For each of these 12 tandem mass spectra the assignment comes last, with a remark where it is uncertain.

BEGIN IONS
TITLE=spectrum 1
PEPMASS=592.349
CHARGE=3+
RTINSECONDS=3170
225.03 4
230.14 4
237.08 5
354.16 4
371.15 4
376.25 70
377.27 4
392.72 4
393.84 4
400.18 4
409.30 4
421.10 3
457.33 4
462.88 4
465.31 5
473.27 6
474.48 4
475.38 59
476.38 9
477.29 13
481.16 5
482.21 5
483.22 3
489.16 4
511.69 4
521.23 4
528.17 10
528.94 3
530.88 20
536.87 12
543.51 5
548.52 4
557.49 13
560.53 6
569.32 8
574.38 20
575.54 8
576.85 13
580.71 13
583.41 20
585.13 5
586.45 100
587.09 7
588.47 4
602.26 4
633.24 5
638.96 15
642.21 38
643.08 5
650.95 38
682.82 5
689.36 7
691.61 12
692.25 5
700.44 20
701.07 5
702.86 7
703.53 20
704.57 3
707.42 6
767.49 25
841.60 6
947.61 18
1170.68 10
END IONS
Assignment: QLEQSEK(+229.16)DLVK(+229.16) [99%]
Peak annotations:
376.25  y1+
475.38  y2+
650.95  b9++
642.21  b9-H2O++
767.49  y9++
530.88  y5++
703.53  y4+
700.44  b10++
638.96  y7++
536.87  b7++
691.61  b10-H2O++
1170.68  b8-NH3+
476.38  y2+ isotope
377.27  y1+ isotope
371.15  b3+
588.47  y3+
457.33  y2-H2O+
704.57  y4+ isotope

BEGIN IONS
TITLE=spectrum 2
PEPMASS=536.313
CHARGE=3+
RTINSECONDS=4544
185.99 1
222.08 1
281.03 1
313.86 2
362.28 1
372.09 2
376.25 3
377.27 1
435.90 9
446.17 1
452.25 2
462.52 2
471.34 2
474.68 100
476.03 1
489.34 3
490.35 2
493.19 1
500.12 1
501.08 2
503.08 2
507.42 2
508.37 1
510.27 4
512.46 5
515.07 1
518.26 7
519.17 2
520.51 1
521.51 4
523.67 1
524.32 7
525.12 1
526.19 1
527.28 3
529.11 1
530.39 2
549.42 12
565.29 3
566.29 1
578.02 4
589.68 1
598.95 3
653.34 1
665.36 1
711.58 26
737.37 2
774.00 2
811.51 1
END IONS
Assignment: ANPQVGVAFPHIK(+229.16) [99%]
Peak annotations:
474.68  y11+++
711.58  y11++
549.42  y8++
435.90  y5++
510.27  b5+
598.95  y9++
376.25  y1+
489.34  y2+
530.39  prec-H2O+++
313.86  y3++
737.37  b8+

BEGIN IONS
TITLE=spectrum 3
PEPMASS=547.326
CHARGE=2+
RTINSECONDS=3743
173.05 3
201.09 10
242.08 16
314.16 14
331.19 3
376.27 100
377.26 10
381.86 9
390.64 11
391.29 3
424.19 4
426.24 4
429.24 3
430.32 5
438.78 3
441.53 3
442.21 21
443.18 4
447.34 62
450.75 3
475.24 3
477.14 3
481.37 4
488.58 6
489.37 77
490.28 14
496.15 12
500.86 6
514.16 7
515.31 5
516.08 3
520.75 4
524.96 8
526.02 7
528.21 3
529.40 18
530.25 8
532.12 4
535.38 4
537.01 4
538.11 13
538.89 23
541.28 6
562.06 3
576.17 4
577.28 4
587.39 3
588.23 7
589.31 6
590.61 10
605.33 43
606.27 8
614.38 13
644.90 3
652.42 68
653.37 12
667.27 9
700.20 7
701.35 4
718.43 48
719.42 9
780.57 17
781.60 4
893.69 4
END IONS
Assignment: ALEQYLK(+229.16) [70%]; AELQYLK(+229.16) [20%]
Peak annotations under the best match:
376.27  y1+
489.37  y2+
652.42  y3+
718.43  b6+
605.33  b5+
442.21  b4+
780.57  y4+
490.28  y2+ isotope
314.16  b3+
653.37  y3+ isotope
377.26  y1+ isotope
719.42  b6+ isotope
606.27  b5+ isotope
588.23  b5-NH3+
781.60  y4+ isotope
424.19  b4-H2O+
577.28  a5+
443.18  b4+ isotope

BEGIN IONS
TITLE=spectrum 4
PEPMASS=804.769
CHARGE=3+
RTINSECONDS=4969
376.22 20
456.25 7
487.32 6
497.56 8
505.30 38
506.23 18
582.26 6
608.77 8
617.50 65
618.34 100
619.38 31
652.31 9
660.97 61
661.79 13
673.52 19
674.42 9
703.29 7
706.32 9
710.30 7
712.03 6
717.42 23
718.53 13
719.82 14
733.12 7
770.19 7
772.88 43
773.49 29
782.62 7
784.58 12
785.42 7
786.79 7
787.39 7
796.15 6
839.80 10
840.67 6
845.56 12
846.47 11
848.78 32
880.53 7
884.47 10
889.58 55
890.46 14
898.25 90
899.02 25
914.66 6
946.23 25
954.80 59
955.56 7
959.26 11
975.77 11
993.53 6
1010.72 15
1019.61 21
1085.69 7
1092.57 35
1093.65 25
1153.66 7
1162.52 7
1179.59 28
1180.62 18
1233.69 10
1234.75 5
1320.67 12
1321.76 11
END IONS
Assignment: LGHVVMGNNAVSPYQQVIEK(+229.16) [99%]
Peak annotations:
618.34  y3+
898.25  b17++
617.50  y8++
660.97  y9++
954.80  b18++
505.30  y2+
1092.57  b11+
848.78  b16++
619.38  y3+ isotope
1179.59  b12+
1093.65  b11+ isotope
717.42  y4+
376.22  y1+
1180.62  b12+ isotope
718.53  y4+ isotope
845.56  y5+
784.58  b15++
1320.67  y9+
1321.76  y9+ isotope
1233.69  y8+
1162.52  b12-NH3+
710.30  y10++
993.53  b10+
1234.75  y8+ isotope

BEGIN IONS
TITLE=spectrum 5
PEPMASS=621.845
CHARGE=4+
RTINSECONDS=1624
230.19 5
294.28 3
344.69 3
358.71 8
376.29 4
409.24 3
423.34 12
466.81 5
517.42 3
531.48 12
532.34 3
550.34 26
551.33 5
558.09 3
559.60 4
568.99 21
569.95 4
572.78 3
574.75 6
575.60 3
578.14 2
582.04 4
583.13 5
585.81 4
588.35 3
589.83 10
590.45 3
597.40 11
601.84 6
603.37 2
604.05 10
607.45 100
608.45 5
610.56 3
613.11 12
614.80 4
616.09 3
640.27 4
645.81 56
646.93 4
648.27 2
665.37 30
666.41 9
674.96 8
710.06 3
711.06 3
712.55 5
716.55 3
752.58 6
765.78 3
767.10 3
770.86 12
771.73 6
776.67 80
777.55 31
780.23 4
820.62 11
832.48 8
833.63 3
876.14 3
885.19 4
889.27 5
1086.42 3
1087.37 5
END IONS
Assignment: (+229.16)-K(+229.16)EESETAN(+0.98)K(+229.16)NDSSK(+229.16) [60%]; (+229.16)-K(+229.16)EESETANK(+229.16)N(+0.98)DSSK(+229.16) [40%]
Peak annotations under the best match:
607.45  b10+++
776.67  y10++
645.81  b11+++
665.37  y4+
550.34  y3+
568.99  y6++
531.48  b5++
423.34  b3++
820.62  y11++
666.41  y4+ isotope
674.96  b8++ or b12+++
551.33  y3+ isotope
712.55  y9++
376.29  y1+
885.19  y12++
716.55  b2+

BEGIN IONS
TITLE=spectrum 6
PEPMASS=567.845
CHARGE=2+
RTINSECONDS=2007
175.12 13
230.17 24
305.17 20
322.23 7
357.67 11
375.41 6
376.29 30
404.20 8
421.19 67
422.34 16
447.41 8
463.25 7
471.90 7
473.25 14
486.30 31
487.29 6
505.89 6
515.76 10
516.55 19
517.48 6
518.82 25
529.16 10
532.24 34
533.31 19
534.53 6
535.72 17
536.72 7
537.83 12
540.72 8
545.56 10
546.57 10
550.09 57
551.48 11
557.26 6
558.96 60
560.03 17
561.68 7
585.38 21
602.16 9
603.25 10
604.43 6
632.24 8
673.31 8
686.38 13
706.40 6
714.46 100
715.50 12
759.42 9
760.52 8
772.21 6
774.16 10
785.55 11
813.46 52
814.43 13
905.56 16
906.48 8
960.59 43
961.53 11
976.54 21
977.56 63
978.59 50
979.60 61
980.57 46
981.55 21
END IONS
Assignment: K(+229.16)QVEVFR [65%]; other [35%]
Peak annotations:
714.46  b4+
421.19  y3+
558.96  prec-H2O++
550.09  y4+
813.46  b5+
960.59  b6+
486.30  b2+
585.38  b3+
305.17  y2-NH3+
422.34  y3+ isotope
175.12  y1+
814.43  b5+ isotope
686.38  a4+
715.50  b4+ isotope
357.67  b4++
961.53  b6+ isotope
759.42  y6-H2O+
404.20  y3-NH3+
632.24  y5-NH3+
322.23  y2+
557.26  a3+
487.29  b2+ isotope

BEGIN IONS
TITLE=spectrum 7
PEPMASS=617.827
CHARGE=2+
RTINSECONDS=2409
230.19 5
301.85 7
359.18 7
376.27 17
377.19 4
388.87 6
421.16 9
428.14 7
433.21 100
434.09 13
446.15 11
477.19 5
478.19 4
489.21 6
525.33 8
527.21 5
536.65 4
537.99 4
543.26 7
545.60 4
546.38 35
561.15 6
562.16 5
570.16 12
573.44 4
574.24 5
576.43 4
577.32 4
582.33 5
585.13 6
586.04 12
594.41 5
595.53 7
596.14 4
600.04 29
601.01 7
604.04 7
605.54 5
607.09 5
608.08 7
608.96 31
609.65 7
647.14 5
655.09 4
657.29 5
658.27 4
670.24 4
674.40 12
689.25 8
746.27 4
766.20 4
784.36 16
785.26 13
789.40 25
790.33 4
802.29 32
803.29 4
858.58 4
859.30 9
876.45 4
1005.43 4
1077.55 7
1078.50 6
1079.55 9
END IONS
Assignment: GSSDVDQLGK(+229.16) [99%]
Peak annotations:
433.21  y2+
546.38  y3+
802.29  b8+
608.96  prec-H2O++
789.40  y5+
376.27  y1+
784.36  b8-H2O+
434.09  y2+ isotope
674.40  y4+
446.15  b5+
859.30  b9+
689.25  b7+
428.14  b5-H2O+
543.26  b6-H2O+
359.18  y1-NH3+
561.15  b6+
803.29  b8+ isotope
790.33  y5+ isotope
377.19  y1+ isotope

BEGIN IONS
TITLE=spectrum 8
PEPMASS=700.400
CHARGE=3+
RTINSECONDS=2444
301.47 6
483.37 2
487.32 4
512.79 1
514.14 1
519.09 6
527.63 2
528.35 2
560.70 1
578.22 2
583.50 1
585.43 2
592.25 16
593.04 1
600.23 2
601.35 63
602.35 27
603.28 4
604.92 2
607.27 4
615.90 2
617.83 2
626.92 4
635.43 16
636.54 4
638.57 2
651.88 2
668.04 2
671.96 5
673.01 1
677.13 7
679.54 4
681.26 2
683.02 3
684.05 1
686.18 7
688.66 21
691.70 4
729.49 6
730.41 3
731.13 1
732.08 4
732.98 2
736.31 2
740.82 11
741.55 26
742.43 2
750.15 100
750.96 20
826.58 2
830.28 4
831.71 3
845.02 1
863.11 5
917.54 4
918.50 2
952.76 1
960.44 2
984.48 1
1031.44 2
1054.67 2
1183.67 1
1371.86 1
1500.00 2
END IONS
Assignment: EK(+229.16)PQISAAQSTQPQK(+229.16) [80%]; other [20%]
Peak annotations:
750.15  b12++
601.35  y3+
602.35  y3+ isotope
635.43  b10++
592.25  b9++
740.82  b12-H2O++
729.49  y4+
917.54  y6+
730.41  y4+ isotope
918.50  y6+ isotope
1054.67  b8+

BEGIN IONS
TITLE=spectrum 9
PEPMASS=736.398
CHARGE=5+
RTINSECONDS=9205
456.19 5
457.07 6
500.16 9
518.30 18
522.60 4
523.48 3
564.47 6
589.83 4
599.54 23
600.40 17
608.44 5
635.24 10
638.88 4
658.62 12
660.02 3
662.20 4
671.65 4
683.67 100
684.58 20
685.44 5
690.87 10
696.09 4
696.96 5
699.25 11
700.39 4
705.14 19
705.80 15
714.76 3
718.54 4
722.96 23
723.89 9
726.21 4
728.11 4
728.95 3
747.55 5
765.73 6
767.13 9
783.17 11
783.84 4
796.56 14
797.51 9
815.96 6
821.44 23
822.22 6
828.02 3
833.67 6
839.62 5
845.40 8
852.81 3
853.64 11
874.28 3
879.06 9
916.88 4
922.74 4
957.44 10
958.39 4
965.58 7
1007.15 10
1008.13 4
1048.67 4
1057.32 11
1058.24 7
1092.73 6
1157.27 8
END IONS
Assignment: (+229.16)-APSAEVEMTAYVILAHVTAQPAPN(+0.98)PEDLK(+229.16)R [20%]; (+229.16)-APSAEVEMTAYVILAHVTAQ(+0.98)PAPNPEDLK(+229.16)R [15%]; other [65%]
Peak annotations under the best match:
683.67  y10++
796.56  b13++
1057.32  b18++
957.44  b16++
635.24  y15+++ or y9++
879.06  y22+++
845.40  y21+++

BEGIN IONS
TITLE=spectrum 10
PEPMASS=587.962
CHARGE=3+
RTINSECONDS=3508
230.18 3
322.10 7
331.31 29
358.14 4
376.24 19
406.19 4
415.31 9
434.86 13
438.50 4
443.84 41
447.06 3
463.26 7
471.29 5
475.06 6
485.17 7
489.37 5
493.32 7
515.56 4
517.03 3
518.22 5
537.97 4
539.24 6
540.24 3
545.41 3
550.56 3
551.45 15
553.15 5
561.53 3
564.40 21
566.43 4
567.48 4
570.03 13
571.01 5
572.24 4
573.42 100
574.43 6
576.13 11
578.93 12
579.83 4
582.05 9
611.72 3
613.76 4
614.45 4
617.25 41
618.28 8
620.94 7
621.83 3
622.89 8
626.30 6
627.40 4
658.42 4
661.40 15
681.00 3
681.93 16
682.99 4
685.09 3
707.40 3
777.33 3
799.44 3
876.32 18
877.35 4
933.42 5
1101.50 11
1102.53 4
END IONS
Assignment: MADEAVC(+57.02)VGPAPTSK(+229.16) [99%]
Peak annotations:
573.42  y9++
617.25  b6+
443.84  y7++
331.31  y4++
564.40  y3+
376.24  y1+
876.32  b8+
551.45  b11++
661.40  y4+
434.86  y7-H2O++
1101.50  b11+
582.05  prec-H2O+++
415.31  y6++
622.89  y10++
618.28  b6+ isotope
493.32  y8++
463.26  y2+
518.22  b5+
933.42  b9+
877.35  b8+ isotope
1102.53  b11+ isotope
658.42  y11++
777.33  b7+
447.06  b4+

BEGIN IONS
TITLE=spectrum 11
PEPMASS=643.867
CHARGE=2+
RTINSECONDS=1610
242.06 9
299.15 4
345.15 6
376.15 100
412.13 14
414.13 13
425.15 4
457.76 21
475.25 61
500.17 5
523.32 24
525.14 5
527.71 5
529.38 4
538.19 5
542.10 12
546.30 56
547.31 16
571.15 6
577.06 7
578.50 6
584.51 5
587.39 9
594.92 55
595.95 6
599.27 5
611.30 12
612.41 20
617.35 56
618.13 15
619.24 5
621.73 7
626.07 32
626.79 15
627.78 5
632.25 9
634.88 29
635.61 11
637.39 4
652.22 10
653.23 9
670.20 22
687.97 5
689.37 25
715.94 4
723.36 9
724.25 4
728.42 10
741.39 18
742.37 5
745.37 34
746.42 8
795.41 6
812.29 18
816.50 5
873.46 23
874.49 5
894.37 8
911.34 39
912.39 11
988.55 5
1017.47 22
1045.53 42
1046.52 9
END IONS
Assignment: IQGDGAQAAVK(+229.16) [99%]
Peak annotations:
376.15  y1+
475.25  y2+
617.35  y4+
546.30  y3+
1045.53  y9+
911.34  b10+
745.37  y5+
634.88  prec-H2O++
523.32  y9++
873.46  y7+
670.20  b7+
741.39  b8+
812.29  b9+
547.31  y3+ isotope
414.13  b4+
542.10  b6+
912.39  b10+ isotope
728.42  y5-NH3+
652.22  b7-H2O+
242.06  b2+
587.39  y10++
1046.52  y9+ isotope
746.42  y5+ isotope
894.37  b10-NH3+
795.41  b9-NH3+
742.37  b8+ isotope
988.55  y8+
816.50  y6+
525.14  b6-NH3+
599.27  y4-H2O+
874.49  y7+ isotope
299.15  b3+

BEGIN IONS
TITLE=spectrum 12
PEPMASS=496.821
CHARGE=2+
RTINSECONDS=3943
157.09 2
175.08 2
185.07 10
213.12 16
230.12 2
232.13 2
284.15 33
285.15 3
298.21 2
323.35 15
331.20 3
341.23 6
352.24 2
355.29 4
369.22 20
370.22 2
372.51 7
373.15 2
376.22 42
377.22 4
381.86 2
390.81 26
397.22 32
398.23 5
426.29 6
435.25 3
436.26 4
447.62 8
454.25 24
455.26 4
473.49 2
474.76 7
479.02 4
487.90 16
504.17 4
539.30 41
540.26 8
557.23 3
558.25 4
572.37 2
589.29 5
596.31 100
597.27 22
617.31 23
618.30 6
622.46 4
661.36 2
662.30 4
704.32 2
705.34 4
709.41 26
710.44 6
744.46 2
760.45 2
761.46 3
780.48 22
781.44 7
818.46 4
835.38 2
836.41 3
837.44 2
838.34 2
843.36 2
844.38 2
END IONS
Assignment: VLALGYK(+229.16) [99%]
Peak annotations:
596.31  y3+
376.22  y1+
539.30  y2+
284.15  b3+
397.22  b4+
390.81  y5++
709.41  y4+
454.25  b5+
617.31  b6+
597.27  y3+ isotope
780.48  y5+
369.22  a4+
487.90  prec-H2O++
213.12  b2+
185.07  a2+
540.26  y2+ isotope
781.44  y5+ isotope
710.44  y4+ isotope
618.30  b6+ isotope
426.29  a5+
589.29  a6+
398.23  b4+ isotope
355.29  y4++
455.26  b5+ isotope
436.26  b5-H2O+
377.22  y1+ isotope

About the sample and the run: Biological source: Homo sapiens. Chemoproteomic target identification for a tau-aggregate clearing compound: SH-SY5Y cells were treated with photoaffinity/alkyne probe compounds with or without excess competitor compound, and probe-labelled proteins were enriched and quantified by TMT multiplexing. The study aims to find the protein targets (e.g. ER thioredoxin-domain proteins) that mediate tau aggregate clearance. Recorded for this sample: strain: SH-SY5Y; material: cell lysate; extract: streptavidin enrichment of probe-labelled proteins. For digestion, trypsin was used. Tandem mass spectra were obtained on Orbitrap Fusion Lumos by means of CID fragmentation. Fragments were measured at unit resolution, so match them within 0.5 m/z.